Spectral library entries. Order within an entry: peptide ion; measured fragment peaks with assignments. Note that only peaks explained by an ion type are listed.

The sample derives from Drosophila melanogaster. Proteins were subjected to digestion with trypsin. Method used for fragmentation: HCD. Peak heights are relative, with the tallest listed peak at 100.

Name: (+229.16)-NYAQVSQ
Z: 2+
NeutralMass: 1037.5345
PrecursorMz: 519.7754
msms:
  136.0760: 51  # imm(Y)
  147.0766: 54  # y_1
  217.0824: 39  # y_2-NH3
  230.1707: 38  # whole tag
  234.1099: 35  # y_2
  344.2130: 40  # b_1
  479.2786: 29  # a_2
  507.2776: 100  # b_2
  578.3149: 75  # b_3
  678.3785: 40  # a_4
  706.3746: 81  # b_4
P(correct): 99%

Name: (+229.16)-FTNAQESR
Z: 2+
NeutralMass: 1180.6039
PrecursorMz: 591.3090
msms:
  101.0715: 7  # imm(Q)
  102.0555: 7  # imm(E)
  112.0873: 16  # imm(R-NH3)
  120.0811: 19  # imm(F)
  158.0925: 49  # y_1-NH3
  175.1191: 56  # y_1
  230.1703: 100  # whole tag
  245.1245: 21  # y_2-NH3
  262.1510: 76  # y_2
  287.1348: 12  # y_5-NH3++
  314.1459: 7  # internal-NAQ
  349.2439: 17  # a_1
  377.2380: 30  # b_1
  478.2869: 21  # b_2
  519.2512: 5  # y_4
  564.3348: 12  # a_3
  635.3712: 9  # a_4
  663.3686: 14  # b_4
  704.3334: 9  # y_6
  763.4285: 11  # a_5
  791.4252: 10  # b_5
  805.3823: 7  # y_7
P(correct): 99%